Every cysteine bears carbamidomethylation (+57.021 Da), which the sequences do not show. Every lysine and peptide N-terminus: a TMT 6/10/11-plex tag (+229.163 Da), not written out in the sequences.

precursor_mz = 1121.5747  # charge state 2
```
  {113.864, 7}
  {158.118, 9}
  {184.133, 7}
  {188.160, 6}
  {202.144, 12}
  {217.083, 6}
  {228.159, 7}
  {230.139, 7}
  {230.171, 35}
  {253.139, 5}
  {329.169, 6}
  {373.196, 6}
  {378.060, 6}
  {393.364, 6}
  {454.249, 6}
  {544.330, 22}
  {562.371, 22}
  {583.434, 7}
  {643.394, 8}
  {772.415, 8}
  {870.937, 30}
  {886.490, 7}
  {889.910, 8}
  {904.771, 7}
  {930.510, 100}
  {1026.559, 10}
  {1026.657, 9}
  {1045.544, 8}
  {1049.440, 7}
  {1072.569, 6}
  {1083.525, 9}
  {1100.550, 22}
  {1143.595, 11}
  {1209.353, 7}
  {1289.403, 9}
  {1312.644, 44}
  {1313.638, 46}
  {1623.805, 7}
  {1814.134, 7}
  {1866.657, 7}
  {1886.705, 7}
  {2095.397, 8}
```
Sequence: QREEQAEPDGTEVAD[Dehydrated]K (prob. 0.40)
Measured neutral mass: 2241.135 Da
Assigned peaks:
y3 544.33
y4 643.39
y7 930.51
y8 1045.54
b4 772.42
b7 1100.55
b9 1312.64
b7-NH3 1083.53
tag ion 230.17
b9+i 1313.64

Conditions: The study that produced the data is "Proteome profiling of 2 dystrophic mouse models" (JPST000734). The sample was taken from Mus musculus. Sample conditions: strain: C57BL/6 background; material: tibialis anterior muscle; health: mixed: healthy and Duchenne muscular dystrophy models; multiplexed genotypes: wild type, mdx, mdx52 (3 mice each); fraction: IEF fraction 25. Cleaved with trypsin. MS2 spectra: HCD, acquired on Q Exactive.